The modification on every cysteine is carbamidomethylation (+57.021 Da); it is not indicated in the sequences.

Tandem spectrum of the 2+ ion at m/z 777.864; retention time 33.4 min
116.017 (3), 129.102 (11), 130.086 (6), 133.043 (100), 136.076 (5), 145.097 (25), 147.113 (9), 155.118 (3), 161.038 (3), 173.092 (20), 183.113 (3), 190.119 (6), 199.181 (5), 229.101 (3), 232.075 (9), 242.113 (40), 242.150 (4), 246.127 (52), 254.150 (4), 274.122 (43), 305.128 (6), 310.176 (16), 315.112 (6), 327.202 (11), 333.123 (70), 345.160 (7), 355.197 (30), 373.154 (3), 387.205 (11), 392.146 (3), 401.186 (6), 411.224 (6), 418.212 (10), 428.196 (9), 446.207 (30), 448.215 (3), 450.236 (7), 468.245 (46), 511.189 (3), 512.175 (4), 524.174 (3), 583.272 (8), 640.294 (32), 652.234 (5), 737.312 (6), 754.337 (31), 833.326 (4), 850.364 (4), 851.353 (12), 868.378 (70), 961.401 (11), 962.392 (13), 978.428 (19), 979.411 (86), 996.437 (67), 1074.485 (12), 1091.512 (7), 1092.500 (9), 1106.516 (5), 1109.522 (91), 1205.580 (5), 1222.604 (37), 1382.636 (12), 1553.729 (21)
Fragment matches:
immonium C(cam) 133.043
y10 1109.522
y9-NH3 979.411
y8 868.378
b3 333.123
y9 996.437
CL-CO internal 246.127
y4 468.245
CL internal 274.122
y11 1222.604
y6 640.294
y7 754.337
b4 446.207
a2 145.097
b2 173.092
y9-H2O 978.428
y2 310.176
y8-NH3 851.353
y12 1382.636
y1-H2O 129.102
CLI internal 387.205
a4 418.212
AC internal 232.075
b4-H2O 428.196
y10-NH3 1092.500
y1 147.113
y5 583.272
ACL internal 345.160
y4-H2O 450.236
y10-H2O 1091.512
y7-NH3 737.312
y3 411.224
b3-H2O 315.112
y1-NH3 130.086
a3 305.128
immonium Y 136.076
y11-NH3 1205.580
y8-H2O 850.364
IQ internal 242.150
Peptide: TACLIQNNGDGTYK (0.99)
Mods: only the fixed ones
Elemental formula: C64H103N19O24S
Calculated monoisotopic mass: 1553.7144 Da
Explained intensity: 83%
Bonds covered: 12 of 13
Observed mass: 1553.713 Da
Order taken from the database: T1-A2

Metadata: Material from Schistosoma mansoni was analysed. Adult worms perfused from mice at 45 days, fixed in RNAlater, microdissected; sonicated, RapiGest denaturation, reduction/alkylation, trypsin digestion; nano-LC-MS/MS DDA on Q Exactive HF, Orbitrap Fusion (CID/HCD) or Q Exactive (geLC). The sample: material: esophageal fragment; time: adult, 45 days after mouse infection. The peptides come from proteins digested with trypsin.